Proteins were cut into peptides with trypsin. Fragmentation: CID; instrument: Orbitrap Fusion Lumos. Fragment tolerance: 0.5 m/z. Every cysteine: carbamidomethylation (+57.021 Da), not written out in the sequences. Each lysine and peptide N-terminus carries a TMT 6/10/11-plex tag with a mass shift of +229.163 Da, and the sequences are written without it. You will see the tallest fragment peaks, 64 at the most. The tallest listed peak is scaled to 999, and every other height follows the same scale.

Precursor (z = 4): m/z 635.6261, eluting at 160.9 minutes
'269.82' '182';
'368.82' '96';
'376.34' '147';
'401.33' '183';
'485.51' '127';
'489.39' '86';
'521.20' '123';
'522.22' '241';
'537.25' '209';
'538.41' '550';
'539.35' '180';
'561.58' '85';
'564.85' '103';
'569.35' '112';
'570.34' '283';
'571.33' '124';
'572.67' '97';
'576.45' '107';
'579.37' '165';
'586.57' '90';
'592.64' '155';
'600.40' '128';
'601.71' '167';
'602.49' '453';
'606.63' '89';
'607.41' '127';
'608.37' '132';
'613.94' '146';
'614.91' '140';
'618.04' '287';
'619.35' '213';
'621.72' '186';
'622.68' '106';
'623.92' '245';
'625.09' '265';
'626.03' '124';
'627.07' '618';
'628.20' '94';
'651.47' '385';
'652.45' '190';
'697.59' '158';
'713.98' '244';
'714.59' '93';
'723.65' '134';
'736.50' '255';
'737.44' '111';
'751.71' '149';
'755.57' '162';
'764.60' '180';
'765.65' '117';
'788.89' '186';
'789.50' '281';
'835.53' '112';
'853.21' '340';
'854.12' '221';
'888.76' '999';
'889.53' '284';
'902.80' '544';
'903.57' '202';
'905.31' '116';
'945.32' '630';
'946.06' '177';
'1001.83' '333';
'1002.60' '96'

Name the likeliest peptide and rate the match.
- EYITPFIRPVMQALLHIIR [0.99]

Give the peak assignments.
888.76 -> b(13)^2+, 945.32 -> b(14)^2+, 538.41 -> y(4), 902.80 -> y(15)^2+, 602.49 -> y(15)^3+, 651.47 -> y(5), 853.21 -> b(12)^2+, 1001.83 -> b(15)^2+, 736.50 -> b(4), 522.22 -> b(2), 652.45 -> y(5) iso1, 788.89 -> b(11)^2+, 401.33 -> y(3), 764.60 -> y(6), 539.35 -> y(4) iso1, 723.65 -> b(10)^2+, 607.41 -> a(3), 835.53 -> y(7), 737.44 -> b(4) iso1

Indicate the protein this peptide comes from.
Importin-7 (IPO7, O95373), residues 533 to 551.

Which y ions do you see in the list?
y3, y4, y5, y6, y7 and y15.

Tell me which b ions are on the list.
b2, b4, b10, b11, b12, b13, b14 and b15.

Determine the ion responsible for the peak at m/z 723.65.
The ion observed at m/z 723.65 is b(10)^2+. It represents the first 10 residues (EYITPFIRPV), charge 2+.